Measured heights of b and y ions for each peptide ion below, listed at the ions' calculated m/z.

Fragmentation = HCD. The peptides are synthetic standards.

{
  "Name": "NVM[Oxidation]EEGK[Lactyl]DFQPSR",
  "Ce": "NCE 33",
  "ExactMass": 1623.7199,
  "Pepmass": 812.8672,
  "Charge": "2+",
  "msms": [[175.119, 20.65, "y1"], [214.119, 18.76, "b2"], [262.151, 6.14, "y2"], [359.204, 100.00, "y3"], [361.154, 19.67, "b3"], [487.262, 18.09, "y4"], [490.197, 5.95, "b4"], [619.239, 4.17, "b5"], [634.331, 40.01, "y5"], [676.261, 1.05, "b6"], [706.312, 1.01, "y11 2+"], [749.358, 38.38, "y6"], [876.377, 2.46, "b7"], [949.474, 11.39, "y7"], [991.404, 1.63, "b8"], [1006.495, 75.00, "y8"], [1135.538, 46.22, "y9"], [1138.472, 0.98, "b9"], [1264.580, 52.78, "y10"], [1411.616, 20.76, "y11"]]
}

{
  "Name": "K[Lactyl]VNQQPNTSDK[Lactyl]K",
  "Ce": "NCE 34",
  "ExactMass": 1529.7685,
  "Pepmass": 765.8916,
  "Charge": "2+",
  "msms": [[147.113, 5.48, "y1"], [300.192, 24.60, "b2"], [347.229, 27.64, "y2"], [414.235, 17.38, "b3"], [462.256, 7.19, "y3"], [542.293, 11.88, "b4"], [549.288, 11.02, "y4"], [616.299, 1.34, "y10 2+"], [650.336, 6.90, "y5"], [670.352, 9.15, "b5"], [764.378, 6.57, "y6"], [861.431, 100.00, "y7"], [989.490, 3.93, "y8"], [1117.548, 3.30, "y9"], [1231.591, 24.58, "y10"], [1330.660, 3.80, "y11"]]
}

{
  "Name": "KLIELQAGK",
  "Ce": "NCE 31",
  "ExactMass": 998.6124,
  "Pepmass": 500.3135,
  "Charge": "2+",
  "msms": [[147.113, 44.97, "y1"], [202.119, 4.66, "y4 2+"], [204.134, 42.32, "y2"], [242.186, 23.23, "b2"], [275.171, 28.37, "y3"], [299.202, 1.11, "b5 2+"], [355.270, 15.77, "b3"], [379.724, 1.75, "y7 2+"], [403.230, 21.80, "y4"], [427.261, 0.36, "b8 2+"], [516.314, 23.12, "y5"], [597.397, 13.46, "b5"], [645.357, 34.65, "y6"], [725.456, 6.26, "b6"], [758.441, 100.00, "y7"], [796.493, 4.45, "b7"], [853.514, 6.78, "b8"], [871.525, 72.16, "y8"]]
}

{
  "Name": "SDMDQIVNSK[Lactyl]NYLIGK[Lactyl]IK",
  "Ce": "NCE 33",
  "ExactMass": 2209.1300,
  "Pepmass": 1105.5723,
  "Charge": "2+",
  "msms": [[147.113, 19.14, "y1"], [203.066, 12.90, "b2"], [260.197, 20.97, "y2"], [334.107, 20.57, "b3"], [449.134, 29.25, "b4"], [460.313, 16.33, "y3"], [517.334, 100.00, "y4"], [577.192, 36.99, "b5"], [630.419, 43.19, "y5"], [690.276, 25.83, "b6"], [743.503, 19.85, "y6"], [789.345, 10.31, "b7"], [906.566, 14.65, "y7"], [1020.609, 21.85, "y8"], [1220.725, 15.37, "y9"], [1307.757, 15.91, "y10"], [1421.800, 43.53, "y11"], [1520.868, 45.68, "y12"], [1633.952, 10.69, "y13"]]
}

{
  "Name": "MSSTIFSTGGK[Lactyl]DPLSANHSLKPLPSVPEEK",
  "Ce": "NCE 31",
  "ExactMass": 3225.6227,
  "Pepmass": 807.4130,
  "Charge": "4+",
  "msms": [[219.080, 35.91, "b2"], [276.155, 47.27, "y2"], [306.112, 4.66, "b3"], [405.198, 9.00, "y3"], [407.159, 2.17, "b4"], [502.251, 49.54, "y4"], [520.244, 11.77, "b5"], [601.319, 3.93, "y5"], [648.358, 14.59, "y18 3+"], [785.404, 29.15, "y7"], [787.930, 4.79, "y14 2+"], [791.420, 52.88, "y22 3+"], [823.449, 43.97, "y15 2+"], [854.113, 20.40, "y24 3+"], [883.917, 2.17, "b17 2+"], [898.488, 15.54, "y8"], [972.033, 100.00, "y18 2+"], [1003.524, 3.29, "y28 3+"], [1029.547, 37.89, "y19 2+"], [1158.116, 70.90, "y21 2+"], [1186.626, 2.19, "y22 2+"]]
}

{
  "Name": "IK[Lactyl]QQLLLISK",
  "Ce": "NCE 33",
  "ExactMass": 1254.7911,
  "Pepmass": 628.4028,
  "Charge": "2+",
  "msms": [[147.113, 29.91, "y1"], [234.145, 78.42, "y2"], [314.207, 72.27, "b2"], [347.229, 40.70, "y3"], [398.750, 8.37, "b6 2+"], [442.266, 14.60, "b3"], [460.313, 37.35, "y4"], [570.325, 8.36, "b4"], [571.861, 30.93, "y9 2+"], [573.397, 21.92, "y5"], [683.409, 23.03, "b5"], [686.481, 29.30, "y6"], [796.493, 22.69, "b6"], [814.540, 56.45, "y7"], [942.598, 100.00, "y8"], [1142.714, 21.09, "y9"]]
}

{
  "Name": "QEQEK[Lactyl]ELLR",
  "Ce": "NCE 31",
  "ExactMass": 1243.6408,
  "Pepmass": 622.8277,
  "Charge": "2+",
  "msms": [[175.119, 100.00, "y1"], [258.108, 42.77, "b2"], [288.203, 54.44, "y2"], [358.167, 5.71, "b5 2+"], [365.727, 8.49, "y5 2+"], [386.167, 1.28, "b3"], [401.287, 56.64, "y3"], [494.277, 7.83, "y7 2+"], [515.210, 9.04, "b4"], [530.330, 63.48, "y4"], [715.326, 2.01, "b5"], [730.446, 56.54, "y5"], [844.368, 0.39, "b6"], [859.488, 59.47, "y6"], [957.452, 1.99, "b7"], [987.547, 56.35, "y7"], [1070.536, 0.83, "b8"], [1116.589, 10.82, "y8"]]
}